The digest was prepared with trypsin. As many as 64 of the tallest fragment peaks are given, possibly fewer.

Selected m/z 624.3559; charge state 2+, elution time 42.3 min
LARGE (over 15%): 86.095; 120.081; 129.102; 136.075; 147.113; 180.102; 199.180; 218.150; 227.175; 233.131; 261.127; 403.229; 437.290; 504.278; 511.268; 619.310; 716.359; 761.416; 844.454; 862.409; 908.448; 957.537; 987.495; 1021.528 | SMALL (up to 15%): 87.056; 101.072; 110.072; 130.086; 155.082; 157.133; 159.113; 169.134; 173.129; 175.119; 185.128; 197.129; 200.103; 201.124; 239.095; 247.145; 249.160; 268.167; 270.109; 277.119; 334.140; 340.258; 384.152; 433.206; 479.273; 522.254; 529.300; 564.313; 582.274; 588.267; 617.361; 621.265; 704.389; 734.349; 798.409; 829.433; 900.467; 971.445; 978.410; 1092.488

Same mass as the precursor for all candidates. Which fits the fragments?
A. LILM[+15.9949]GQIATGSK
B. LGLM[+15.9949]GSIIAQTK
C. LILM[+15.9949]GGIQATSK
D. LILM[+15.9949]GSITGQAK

Answer: D, LILM[+15.9949]GSITGQAK. Matched b and y ions by option: 9 for A, 1 for B, 8 for C and 12 for D.

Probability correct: 99%
Interpreted peaks:
immonium L/I	86.095
immonium Q	101.072
y(1)-H2O	129.102
y(1)-NH3	130.086
y(1)	147.113
a(2)	199.180
int QA	200.103
y(2)-NH3	201.124
y(2)	218.150
b(2)	227.175
int LM[+15.9949]-CO	233.131
int LM[+15.9949]	261.127
b(3)	340.258
y(4)	403.229
y(10)-CH4SO++	479.273
y(5)	504.278
y(10)++	511.268
y(6)	617.361
y(7)	704.389
y(8)	761.416
y(9)-CH4SO	844.454
y(9)	908.448
y(10)-CH4SO	957.537
y(10)	1021.528
Probably mixed in: VFEGVPPPYDK (2+, m/z 624.32): b(2) 247.145, b(4) 433.206, y(4) 522.254, y(5) 619.310, y(6) 716.359